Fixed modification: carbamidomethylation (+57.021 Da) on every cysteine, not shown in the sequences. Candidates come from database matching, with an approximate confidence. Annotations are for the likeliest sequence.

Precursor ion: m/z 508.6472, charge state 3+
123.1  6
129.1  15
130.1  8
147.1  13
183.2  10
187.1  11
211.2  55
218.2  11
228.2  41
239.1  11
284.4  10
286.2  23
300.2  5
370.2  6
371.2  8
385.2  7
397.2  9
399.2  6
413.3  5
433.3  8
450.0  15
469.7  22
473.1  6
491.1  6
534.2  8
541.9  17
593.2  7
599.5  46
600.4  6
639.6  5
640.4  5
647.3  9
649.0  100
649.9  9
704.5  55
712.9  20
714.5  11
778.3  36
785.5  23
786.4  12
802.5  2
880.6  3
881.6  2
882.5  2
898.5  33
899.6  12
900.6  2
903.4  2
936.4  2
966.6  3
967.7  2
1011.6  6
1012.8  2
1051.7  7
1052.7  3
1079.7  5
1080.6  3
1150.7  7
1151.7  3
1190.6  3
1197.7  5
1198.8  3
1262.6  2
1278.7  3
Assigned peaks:
y(1): 147.1
y(2): 218.2
y(6): 714.5
y(7): 785.5
y(8): 898.5
y(8)^2: 450.0
y(9): 1011.6
y(10)^2: 541.9
y(11): 1197.7
y(11)^2: 599.5
y(12)^2: 649.0
y(12)^3: 433.3
y(13)^2: 712.9
b(2): 228.2
b(7)^2: 370.2
b(10): 1079.7
y(1)-H2O: 129.1
b(2)-NH3: 211.2
b(8)-H2O^2 or b(8)-NH3^2: 397.2
y(7)+i: 786.4
y(8)+i: 899.6
b(10)+i: 1080.6
y(11)+i: 1198.8
Call: VQVDAILALRNIAK
Estimated probability: 99%
Precursor error: +0.2 ppm; Intensity explained: 58%; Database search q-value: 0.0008; Precursor neutral mass: 1522.920 Da; Order not fixed by the main ion series: L9-R10, N11-I12

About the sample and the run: The material is from Danio rerio. The study characterises extracellular vesicles (exosomes) in zebrafish using CD63-pHluorin as a marker. EVs from cultured zebrafish fibroblasts were profiled first. Then EVs from dissociated 3 dpf embryos expressing CD63-pHluorin in the yolk syncytial layer were enriched by GFP-trap and compared with a background pull-down from non-expressing control embryos. Embryos dissociated with collagenase I; exosomes isolated from supernatant by ultracentrifugation; GFP-trap enrichment; nanoLC C18 100 min gradient on Orbitrap Fusion, HCD with ion trap MS2. Recorded for this sample: material: extracellular vesicles. Digestion enzyme: trypsin. Instrument: LTQ Orbitrap; fragmentation: HCD. Fragment masses are of low resolution, good to about 0.5 m/z.